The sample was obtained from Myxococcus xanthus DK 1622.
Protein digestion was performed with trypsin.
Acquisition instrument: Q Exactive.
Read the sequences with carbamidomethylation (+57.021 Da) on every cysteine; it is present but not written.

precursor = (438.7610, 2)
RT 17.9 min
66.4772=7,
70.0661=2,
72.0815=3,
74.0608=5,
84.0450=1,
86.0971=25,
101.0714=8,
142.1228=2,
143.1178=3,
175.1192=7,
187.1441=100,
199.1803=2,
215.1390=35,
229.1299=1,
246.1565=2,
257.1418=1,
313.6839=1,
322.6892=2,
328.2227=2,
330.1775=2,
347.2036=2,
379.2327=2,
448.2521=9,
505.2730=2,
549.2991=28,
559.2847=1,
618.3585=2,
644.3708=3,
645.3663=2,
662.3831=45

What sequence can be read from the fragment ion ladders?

Precursor: m/z 438.7610; charge: 2+; neutral mass: 875.507 Da.

y series, C-terminal residue first, counted from water plus a proton (19.018):
y1 175.1192: +156.1014 = R
y2 246.1565: +71.0373 = A
y3 347.2036: +101.0471 = T
y4 448.2521: +101.0485 = T
y5 549.2991: +101.0470 = T
y6 662.3831: +113.0840 = L/I
From: last y ion; to: whole peptide (MH+); difference: 214.13 = possibly L/I + T

b ions in order from the N-terminus, measured from a proton (1.007):
b2 215.1390: +214.1317 = possibly L/I + T
b3 328.2227: +113.0837 = L/I

That gives [214.1317]LTTTAR; these steps do not settle the rest. L stands for leucine or isoleucine, which have the same mass.

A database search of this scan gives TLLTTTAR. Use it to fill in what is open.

214.1317 = TL (calculated 214.132)
The whole peptide comes to 875.508 Da, against 875.507 measured.

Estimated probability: 99%
Identified fragments: {"74.0608": "a1", "86.0971": "immonium L/I", "175.1192": "y1", "187.1441": "a2", "215.1390": "b2", "229.1299": "y2-NH3", "246.1565": "y2", "322.6892": "y6-H2O++", "328.2227": "b3", "330.1775": "y3-NH3", "347.2036": "y3", "379.2327": "y7-H2O++", "448.2521": "y4", "549.2991": "y5", "644.3708": "y6-H2O", "662.3831": "y6"}